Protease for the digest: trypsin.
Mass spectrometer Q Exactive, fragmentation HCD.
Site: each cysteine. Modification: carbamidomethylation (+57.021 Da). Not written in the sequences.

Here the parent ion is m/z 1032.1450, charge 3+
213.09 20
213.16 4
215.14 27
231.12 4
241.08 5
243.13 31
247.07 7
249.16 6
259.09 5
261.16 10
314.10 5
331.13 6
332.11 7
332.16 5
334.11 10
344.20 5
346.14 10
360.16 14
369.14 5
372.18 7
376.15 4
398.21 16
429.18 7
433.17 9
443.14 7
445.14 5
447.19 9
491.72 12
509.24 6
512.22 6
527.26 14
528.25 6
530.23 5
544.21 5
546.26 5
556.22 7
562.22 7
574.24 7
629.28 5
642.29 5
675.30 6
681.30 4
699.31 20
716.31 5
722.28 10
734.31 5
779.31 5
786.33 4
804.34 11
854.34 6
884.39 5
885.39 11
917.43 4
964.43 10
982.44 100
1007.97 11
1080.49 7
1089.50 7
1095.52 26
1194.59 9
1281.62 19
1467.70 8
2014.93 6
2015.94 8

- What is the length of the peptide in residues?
  A total of 27 residues.

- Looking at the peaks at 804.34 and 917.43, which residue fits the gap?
  The two peaks differ by 113.09; this matches leucine or isoleucine (L/I), residue mass 113.08.

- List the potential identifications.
  LEESDMVLYPDFSTWSVLPWGDEHGGK (very high)

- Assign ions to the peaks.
  y3+	261.16
y4+	398.21
y5+	527.26
y6+	642.29
y7+	699.31
y8+	885.39
y9+	982.44
y9++	491.72
y10+	1095.52
y11+	1194.59
y12+	1281.62
y13+	1467.70
y18+	2014.93
y18++	1007.97
y19++	1089.50
b2+	243.13
b3+	372.18
b5+	574.24
b7+	804.34
b8+	917.43
b9+	1080.49
y5-H2O+	509.24
y7-H2O+	681.30
y9-H2O+	964.43
b5-H2O+	556.22
b7-H2O+	786.33
a2+	215.14
int(PD)	213.09
int(VL)	213.16
int(MV)	231.12
int(EE-H2O)	241.08
int(DM)	247.07
int(EE)	259.09
int(ESD-H2O)	314.10
int(ESD)	332.11
int(SDM)	334.11
int(MVL)	344.20
int(DMV)	346.14
int(PDF)	360.16
int(YPD)	376.15
int(SDMV)	433.17
int(PDFS)	447.19
int(PWGDEH)	722.28
int(PDFSTW)	734.31
y18+ 13C	2015.94

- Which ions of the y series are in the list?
  y3, y4, y5, y6, y7, y8, y9, y10, y11, y12, y13, y18 and y19.

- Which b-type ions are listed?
  b2, b3, b5, b7, b8 and b9.